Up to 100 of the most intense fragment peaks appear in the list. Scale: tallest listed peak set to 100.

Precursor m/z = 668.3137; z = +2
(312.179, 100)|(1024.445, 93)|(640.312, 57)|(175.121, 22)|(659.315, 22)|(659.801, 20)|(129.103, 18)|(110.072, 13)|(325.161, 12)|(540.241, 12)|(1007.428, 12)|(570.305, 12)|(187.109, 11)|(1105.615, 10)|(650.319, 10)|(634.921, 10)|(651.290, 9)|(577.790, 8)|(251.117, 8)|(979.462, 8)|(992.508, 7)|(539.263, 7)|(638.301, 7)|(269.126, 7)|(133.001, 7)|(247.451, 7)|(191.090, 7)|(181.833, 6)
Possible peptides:
1) REMVETYDHR (60%)
Neutral mass: 1334.613 Da
Fragment ions: Imm-H (110.072), y1 (175.121), b2-NH3 (269.126), y2 (312.179), prec-H2O 2+ (659.315), prec-NH3 2+ (659.801), b8-NH3 (1007.428), b8 (1024.445)

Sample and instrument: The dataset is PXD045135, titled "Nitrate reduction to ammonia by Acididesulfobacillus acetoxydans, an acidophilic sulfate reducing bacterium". The sample analysed here came from Acididesulfobacillus acetoxydans. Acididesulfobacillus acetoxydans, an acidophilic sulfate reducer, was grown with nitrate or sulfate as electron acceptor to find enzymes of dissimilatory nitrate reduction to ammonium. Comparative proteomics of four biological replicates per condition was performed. Experimental condition: strain: DSM 29876; material: cells; medium: anoxic basal medium with glycerol and yeast extract; time: mid-exponential phase; treatment: nitrate as electron acceptor (20 mM nitrate). The sample was digested using trypsin. Peptides were fragmented with HCD and the spectra were recorded on Orbitrap Exploris 480.